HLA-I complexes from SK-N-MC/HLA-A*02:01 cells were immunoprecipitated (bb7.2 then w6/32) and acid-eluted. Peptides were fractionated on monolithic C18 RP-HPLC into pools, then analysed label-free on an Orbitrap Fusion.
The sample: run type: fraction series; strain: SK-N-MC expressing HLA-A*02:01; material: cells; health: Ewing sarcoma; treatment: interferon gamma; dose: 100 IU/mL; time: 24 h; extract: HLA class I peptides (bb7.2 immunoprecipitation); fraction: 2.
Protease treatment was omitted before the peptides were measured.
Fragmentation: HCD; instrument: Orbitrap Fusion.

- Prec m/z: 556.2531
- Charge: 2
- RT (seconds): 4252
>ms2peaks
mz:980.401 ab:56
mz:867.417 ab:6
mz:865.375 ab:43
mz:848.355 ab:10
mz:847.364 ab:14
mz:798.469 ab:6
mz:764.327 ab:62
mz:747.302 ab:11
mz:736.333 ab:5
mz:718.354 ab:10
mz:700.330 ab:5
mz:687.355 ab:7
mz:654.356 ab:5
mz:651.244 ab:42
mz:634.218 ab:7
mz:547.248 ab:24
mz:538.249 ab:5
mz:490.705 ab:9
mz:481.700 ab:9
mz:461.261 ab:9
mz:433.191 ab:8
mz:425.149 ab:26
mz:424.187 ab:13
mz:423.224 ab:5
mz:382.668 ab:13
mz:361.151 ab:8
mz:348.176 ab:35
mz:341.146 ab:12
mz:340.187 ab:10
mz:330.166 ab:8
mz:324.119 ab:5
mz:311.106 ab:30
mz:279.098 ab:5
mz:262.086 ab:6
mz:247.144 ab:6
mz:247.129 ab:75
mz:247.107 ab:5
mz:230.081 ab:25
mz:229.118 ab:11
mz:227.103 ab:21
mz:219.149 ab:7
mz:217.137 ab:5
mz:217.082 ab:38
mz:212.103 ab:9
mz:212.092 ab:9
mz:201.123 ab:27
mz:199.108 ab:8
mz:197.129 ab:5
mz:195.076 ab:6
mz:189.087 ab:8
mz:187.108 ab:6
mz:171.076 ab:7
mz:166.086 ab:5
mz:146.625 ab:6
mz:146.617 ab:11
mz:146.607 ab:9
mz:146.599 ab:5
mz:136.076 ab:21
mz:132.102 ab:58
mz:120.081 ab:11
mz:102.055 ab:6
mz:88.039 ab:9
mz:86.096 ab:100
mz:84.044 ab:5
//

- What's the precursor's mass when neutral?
  1110.492 Da, which is the difference m/z − 1.00728 multiplied by 2.

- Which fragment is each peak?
  Imm-E-H2O 84.04
Imm-L/I 86.10
Imm-D 88.04
Imm-E 102.06
y1 132.10
Imm-Y 136.08
internal TD-CO 189.09
internal PE-CO 199.11
internal NP 212.10
internal TD 217.08
internal PE 227.10
y2-H2O 229.12
b2-CH4SO 247.11
y2 247.13
internal M[+15.9949]N 262.09
b2 311.11
y3-H2O 330.17
internal PEL 340.19
internal NPE 341.15
y3 348.18
b3-CH4SO 361.15
b3 425.15
y4 461.26
prec-H2O^2 547.25
b5-NH3 634.22
b5 651.24
y6 687.36
b6-CH4SO 700.33
a6 736.33
b6-NH3 747.30
b6 764.33
b7-H2O 847.36
b7-NH3 848.36
b7 865.38
b8 980.40

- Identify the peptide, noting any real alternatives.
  {"YM[+15.9949]NPELTDL": "99%"}